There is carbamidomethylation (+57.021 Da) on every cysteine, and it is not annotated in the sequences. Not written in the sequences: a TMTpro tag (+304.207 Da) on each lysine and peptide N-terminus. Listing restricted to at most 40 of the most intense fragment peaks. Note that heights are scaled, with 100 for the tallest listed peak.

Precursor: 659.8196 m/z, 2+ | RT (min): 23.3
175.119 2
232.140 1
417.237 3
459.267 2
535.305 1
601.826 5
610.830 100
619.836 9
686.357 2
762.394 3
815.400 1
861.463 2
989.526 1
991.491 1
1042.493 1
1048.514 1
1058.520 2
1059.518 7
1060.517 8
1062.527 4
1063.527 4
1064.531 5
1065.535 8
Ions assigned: y1 at 175.119, y2 at 232.140, y4 at 459.267, b2 at 535.305, y7-98 at 686.357, y8-98 at 815.400, b5-98 at 762.394, b6-98 at 861.463, b7-98 at 989.526, prec-98^2 at 610.830
Putative peptide: TESAS[Phospho]VQGR - possible; alternatively TES[Phospho]ASVQGR - unlikely
The fragments leave the site open.
Protein: Ribosome-binding protein 1 (RRBP1, Q9P2E9) | Protein positions: 600-608

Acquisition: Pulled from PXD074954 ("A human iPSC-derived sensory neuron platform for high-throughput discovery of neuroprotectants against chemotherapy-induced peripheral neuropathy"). Sample origin: Homo sapiens. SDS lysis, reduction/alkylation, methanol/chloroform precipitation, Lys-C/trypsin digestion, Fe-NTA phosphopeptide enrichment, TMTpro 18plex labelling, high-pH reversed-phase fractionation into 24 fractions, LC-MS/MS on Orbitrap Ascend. Conditions of this sample: run type: fraction series; extract: Fe-NTA phosphopeptide enrichment; fraction: 7. Proteins were proteolysed with trypsin. The mass spectrometer used was Orbitrap Ascend, with HCD as the fragmentation method.